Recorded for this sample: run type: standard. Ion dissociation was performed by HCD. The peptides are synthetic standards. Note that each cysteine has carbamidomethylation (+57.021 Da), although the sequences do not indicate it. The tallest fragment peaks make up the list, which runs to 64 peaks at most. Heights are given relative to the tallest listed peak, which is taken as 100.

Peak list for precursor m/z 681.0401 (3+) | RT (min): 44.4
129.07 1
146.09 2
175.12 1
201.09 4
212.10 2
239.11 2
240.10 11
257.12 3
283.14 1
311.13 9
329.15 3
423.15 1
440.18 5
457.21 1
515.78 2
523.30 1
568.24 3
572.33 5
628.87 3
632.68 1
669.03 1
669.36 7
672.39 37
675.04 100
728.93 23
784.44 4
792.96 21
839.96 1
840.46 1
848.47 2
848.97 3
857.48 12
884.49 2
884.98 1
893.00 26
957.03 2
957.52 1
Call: QQAEQISILQTEVERLR
Chance of being right: 99%
Modifications: none
Precursor mass error: +1.0 ppm
Bonds covered: 10 of 16
Observed mass: 2040.098 Da
Order taken from the database: Q10-L16
Peak assignments: 175.12 is y1+, 201.09 is AE internal, 239.11 is b2-H2O+, 240.10 is b2-NH3+, 257.12 is b2+, 311.13 is b3-NH3+, 329.15 is QAE internal, 440.18 is b4-NH3+, 457.21 is b4+, 515.78 is y8++, 568.24 is b5-NH3+, 572.33 is y9++, 628.87 is y10++, 672.39 is y11++, 675.04 is prec-H2O+++, 728.93 is y12++, 792.96 is y13++, 848.47 is y14-H2O++, 848.97 is y14-NH3++, 857.48 is y14++, 884.49 is y7-H2O+, 893.00 is y15++, 957.03 is y16++